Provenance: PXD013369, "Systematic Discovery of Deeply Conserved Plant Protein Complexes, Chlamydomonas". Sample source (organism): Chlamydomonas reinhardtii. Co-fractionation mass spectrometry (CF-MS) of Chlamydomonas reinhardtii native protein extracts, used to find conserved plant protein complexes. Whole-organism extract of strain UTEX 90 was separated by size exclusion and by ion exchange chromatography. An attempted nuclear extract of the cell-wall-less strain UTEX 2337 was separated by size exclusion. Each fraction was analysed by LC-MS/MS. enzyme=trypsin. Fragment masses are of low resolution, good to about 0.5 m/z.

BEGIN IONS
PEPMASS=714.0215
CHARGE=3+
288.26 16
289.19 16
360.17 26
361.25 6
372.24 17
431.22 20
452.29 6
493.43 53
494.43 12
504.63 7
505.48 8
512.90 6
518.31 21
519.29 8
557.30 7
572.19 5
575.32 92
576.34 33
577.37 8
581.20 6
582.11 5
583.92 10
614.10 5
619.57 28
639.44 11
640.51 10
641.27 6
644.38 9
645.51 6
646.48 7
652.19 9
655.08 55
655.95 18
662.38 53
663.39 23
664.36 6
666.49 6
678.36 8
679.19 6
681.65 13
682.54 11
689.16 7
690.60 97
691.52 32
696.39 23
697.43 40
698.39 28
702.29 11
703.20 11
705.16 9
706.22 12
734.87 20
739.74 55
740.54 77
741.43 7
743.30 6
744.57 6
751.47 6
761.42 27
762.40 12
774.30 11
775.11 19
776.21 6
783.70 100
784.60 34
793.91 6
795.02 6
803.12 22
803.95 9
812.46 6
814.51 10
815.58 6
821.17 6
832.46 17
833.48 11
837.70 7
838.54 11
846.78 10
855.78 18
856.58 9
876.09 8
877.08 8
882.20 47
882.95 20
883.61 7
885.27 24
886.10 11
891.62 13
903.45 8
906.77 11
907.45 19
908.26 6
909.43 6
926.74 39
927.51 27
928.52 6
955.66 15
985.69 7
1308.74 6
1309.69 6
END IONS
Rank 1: VSNAPGLGGGGGGGGAAAAVSGSAAGGR - 0.90
Theoretical neutral mass: 2139.0417 Da; Precursor error: +0.5 ppm; Explained intensity: 57%; Backbone bonds with an ion: 13 of 27; Organism: Chlamydomonas reinhardtii; Neutral mass: 2139.043 Da; Order taken from the database: V1-A4, P5-L7, G9-A16, G26-R28
Fragment matches: 289.19 y3, 360.17 y4, 431.22 y5, 518.31 y6, 575.32 y7, 288.26 y7(2+), 662.38 y8, 761.42 y9, 832.46 y10, 903.45 y11, 751.47 y21(2+), 885.27 y24(2+), 372.24 b4, 639.44 b7, 696.39 b8, 583.92 b16(2+), 619.57 b17(2+), 1308.74 b18, 655.08 b18(2+), 690.60 b19(2+), 739.74 b20(2+), 783.70 b21(2+), 855.78 b23(2+), 926.74 b25(2+), 557.30 y7-H2O, 644.38 y8-H2O, 876.09 y24-H2O(2+), 678.36 b8-H2O, 907.45 b12-NH3, 803.12 b22-H2O(2+), 882.20 b24-H2O(2+), 361.25 y4 13C, 519.29 y6 13C, 576.34 y7 13C, 663.39 y8 13C, 762.40 y9 13C, 833.48 y10 13C, 908.26 b12-NH3 13C, 1309.69 b18 13C